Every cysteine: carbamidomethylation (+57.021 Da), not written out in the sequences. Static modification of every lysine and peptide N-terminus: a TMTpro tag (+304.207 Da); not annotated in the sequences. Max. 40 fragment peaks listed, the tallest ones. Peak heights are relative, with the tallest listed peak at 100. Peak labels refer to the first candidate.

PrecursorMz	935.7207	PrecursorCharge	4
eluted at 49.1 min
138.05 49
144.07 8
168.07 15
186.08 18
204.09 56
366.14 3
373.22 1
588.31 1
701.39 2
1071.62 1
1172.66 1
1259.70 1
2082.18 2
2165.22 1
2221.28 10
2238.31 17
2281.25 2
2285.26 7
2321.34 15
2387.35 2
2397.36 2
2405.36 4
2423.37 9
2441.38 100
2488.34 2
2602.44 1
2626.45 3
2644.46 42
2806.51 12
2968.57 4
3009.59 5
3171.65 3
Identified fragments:
* 373.22 = y3+ +PTR
* 588.31 = y5+ +TN
* 701.39 = y6+ +I
* 1071.62 = y10+
* 1172.66 = y11+ +T
* 1259.70 = y12+ +S
* 138.05 = oxonium HexNAc fragment
* 144.07 = oxonium HexNAc fragment
* 168.07 = oxonium HexNAc-2H2O
* 186.08 = oxonium HexNAc-H2O
* 204.09 = oxonium HexNAc
* 366.14 = oxonium HexHexNAc
* 2238.31 = Y0+
* 2441.38 = Y1+
* 2644.46 = Y2+
* 2806.51 = Y3+
* 2968.57 = Y4+
Possible sequences: {"GKAN[+1501.5553]STGTLVITNPTR": 0.90}
Modifications: an N-glycan of composition HexNAc5Hex3 on N4
Formula: C142[13C]14H265N29[15N]4O70
Mass error: -0.1 ppm
Matched intensity: 82%
From protein: Contactin-1 (Cntn1, Q63198)
Location: 491-506
Residues the ladder does not order: G1-N4, G7-V10, T12-N13, P14-R16

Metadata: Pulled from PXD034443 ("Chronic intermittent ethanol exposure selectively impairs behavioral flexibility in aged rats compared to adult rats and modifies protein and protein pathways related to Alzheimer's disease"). Origin (species): Rattus norvegicus. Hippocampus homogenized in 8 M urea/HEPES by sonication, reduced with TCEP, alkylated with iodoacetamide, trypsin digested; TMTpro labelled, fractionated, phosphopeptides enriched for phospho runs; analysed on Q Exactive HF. Sample conditions: material: hippocampus; time: young adult (8 weeks old at start); tmt mix: ethanol gavage and water gavage rats; fraction: 9. Proteins were proteolysed with trypsin. For these measurements the instrument was Q Exactive HF.